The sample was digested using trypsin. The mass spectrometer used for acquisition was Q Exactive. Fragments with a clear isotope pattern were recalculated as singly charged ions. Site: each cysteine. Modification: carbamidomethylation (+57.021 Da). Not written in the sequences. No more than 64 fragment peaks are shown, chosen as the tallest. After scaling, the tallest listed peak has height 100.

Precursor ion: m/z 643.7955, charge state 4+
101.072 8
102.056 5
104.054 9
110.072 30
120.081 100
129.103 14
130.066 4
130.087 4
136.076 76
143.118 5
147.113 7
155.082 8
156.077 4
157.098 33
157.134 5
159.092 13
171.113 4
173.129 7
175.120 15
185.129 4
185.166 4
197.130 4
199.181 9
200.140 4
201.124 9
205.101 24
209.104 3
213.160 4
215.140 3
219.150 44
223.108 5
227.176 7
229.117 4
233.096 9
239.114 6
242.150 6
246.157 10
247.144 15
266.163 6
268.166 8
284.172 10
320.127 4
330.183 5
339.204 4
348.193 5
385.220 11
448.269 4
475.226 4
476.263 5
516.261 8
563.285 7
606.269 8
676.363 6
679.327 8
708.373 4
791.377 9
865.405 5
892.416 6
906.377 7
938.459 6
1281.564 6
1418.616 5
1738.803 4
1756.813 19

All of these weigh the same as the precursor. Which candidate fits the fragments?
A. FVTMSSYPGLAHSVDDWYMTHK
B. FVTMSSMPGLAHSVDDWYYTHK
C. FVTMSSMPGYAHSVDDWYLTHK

The peptide is FVTMSSYPGLAHSVDDWYMTHK (A).

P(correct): 99%
Peak assignments: 147.113 [y1] | 284.172 [y2] | 385.220 [y3] | 516.261 [y4] | 679.327 [y5] | 865.405 [y6] | 1281.564 [y10] | 1418.616 [y11] | 1756.813 [y15] | 247.144 [b2] | 348.193 [b3] | 129.103 [y1-H2O] | 130.087 [y1-NH3] | 266.163 [y2-H2O] | 1738.803 [y15-H2O] | 330.183 [b3-H2O] | 219.150 [a2] | 143.118 [GL-CO internal] | 155.082 [PG internal] | 157.134 [LA-CO internal] | 171.113 [GL internal] | 173.129 [VT-CO internal] | 185.129 [LA internal] | 201.124 [VT internal] | 205.101 [TM-CO internal] | 209.104 [AH internal] | 233.096 [TM internal] | 239.114 [TH internal] | 242.150 [GLA internal] | 268.166 [PGL internal] | 320.127 [TMS internal] | 339.204 [PGLA internal] | 476.263 [PGLAH internal] | 104.054 [Imm-M] | 110.072 [Imm-H] | 120.081 [Imm-F] | 136.076 [Imm-Y] | 159.092 [Imm-W]